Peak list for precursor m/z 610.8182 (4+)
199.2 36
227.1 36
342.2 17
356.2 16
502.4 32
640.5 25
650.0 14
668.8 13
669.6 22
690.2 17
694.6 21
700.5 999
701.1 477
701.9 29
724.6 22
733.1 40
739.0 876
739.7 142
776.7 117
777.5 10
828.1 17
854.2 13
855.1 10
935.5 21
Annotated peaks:
640.5,y12++
700.5,y19+++
739.0,y20+++ +D
776.7,y21+++ +L
227.1,b2+ +LL
342.2,b3+ +D
199.2,a2+
Call: LLDPPLHEFVPHEDAAQAELAK, probability 0.90
Elemental formula: C111H170N28O34 | Error: +0.1 ppm | Explained intensity: 70% | Cleavages seen: 4 of 21 | Source protein: pyruvate, phosphate dikinase (TCDM_00696, V5BBD4) | Protein positions: 644-665 | Taxon: Trypanosoma cruzi | Observed mass: 2439.244 Da

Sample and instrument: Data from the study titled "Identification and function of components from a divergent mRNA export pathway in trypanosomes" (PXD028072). Organism of origin: Trypanosoma cruzi Dm28c. Proteins were subjected to digestion with trypsin. Mass spectrometer: LTQ Orbitrap XL ETD. MS2 resolution: low (0.5 m/z tolerance).